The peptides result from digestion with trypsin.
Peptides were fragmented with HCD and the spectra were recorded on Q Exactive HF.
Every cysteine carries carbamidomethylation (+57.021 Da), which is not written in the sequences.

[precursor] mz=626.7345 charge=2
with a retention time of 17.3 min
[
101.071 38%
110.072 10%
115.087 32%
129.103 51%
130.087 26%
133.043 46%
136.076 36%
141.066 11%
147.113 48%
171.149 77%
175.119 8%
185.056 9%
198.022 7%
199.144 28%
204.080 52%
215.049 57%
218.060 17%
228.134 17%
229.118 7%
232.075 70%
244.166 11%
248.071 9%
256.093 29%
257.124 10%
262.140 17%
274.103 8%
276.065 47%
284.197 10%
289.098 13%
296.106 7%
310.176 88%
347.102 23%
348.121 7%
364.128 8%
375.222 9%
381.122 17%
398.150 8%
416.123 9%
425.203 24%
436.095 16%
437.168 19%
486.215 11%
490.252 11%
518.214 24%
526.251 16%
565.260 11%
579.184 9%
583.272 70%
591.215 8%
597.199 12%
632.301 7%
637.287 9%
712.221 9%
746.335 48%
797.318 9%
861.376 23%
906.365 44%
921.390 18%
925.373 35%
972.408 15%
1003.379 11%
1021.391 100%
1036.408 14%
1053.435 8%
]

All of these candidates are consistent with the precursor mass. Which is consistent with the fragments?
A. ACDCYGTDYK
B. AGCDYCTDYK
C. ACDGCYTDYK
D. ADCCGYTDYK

(A)

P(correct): 99%
Interpreted peaks:
129.103: y1-H2O
130.087: y1-NH3
133.043: immonium C(cam)
136.076: immonium Y
147.113: y1
204.080: a2
232.075: b2
248.071: int(CD-CO)
256.093: int(GTD-H2O)
274.103: int(GTD)
276.065: int(CD)
310.176: y2
347.102: b3
381.122: int(CYG)
425.203: y3
436.095: int(CDC)
437.168: int(YGTD)
526.251: y4
565.260: y5-H2O
583.272: y5
591.215: y9^2
746.335: y6
906.365: y7
1003.379: y8-H2O
1021.391: y8